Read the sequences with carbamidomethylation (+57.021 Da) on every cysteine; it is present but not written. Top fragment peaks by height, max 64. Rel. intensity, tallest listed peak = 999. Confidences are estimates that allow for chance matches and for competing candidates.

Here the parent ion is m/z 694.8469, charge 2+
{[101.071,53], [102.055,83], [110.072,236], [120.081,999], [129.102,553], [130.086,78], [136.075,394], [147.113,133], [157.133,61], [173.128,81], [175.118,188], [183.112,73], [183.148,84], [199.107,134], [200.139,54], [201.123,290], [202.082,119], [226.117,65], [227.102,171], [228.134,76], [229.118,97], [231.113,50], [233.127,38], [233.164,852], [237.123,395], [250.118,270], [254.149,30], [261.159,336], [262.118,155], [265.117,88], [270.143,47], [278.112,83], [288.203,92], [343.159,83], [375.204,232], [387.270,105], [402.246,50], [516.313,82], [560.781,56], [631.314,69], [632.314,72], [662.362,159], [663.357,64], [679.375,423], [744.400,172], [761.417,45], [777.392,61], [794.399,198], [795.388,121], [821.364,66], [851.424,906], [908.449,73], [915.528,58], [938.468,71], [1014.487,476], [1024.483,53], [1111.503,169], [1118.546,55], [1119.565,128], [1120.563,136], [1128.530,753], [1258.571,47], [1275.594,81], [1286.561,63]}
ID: LFNYGDYEVLR
Certainty: high
PTMs: none
Formula: C65H93N15O19
Calculated monoisotopic mass: 1387.6772 Da
Bonds covered: 10 of 10
Protein: 1,4-alpha-glucan branching enzyme (100118463, A0A7M7H6I2)
Location: 321-331
Organism: Nasonia vitripennis
Order not shown by the fragments: none
Peaks accounted for: y1+ 175.118, y2+ 288.203, y3+ 387.270, y4+ 516.313, y5+ 679.375, y6+ 794.399, y7+ 851.424, y8+ 1014.487, y9+ 1128.530, y10+ 1275.594, b2+ 261.159, b3+ 375.204, y9-NH3+ 1111.503, y10-NH3+ 1258.571, a2+ 233.164, int(EV-CO) 201.123, int(EV) 229.118, int(NY-CO) 250.118, int(FN) 262.118, int(NY) 278.112, imm. E 102.055, imm. F 120.081, imm. Y 136.075

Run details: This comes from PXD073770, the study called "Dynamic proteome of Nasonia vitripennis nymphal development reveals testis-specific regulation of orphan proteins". The sample was sourced from Nasonia vitripennis. The sample was digested using trypsin. The peptides were measured on Q Exactive HF.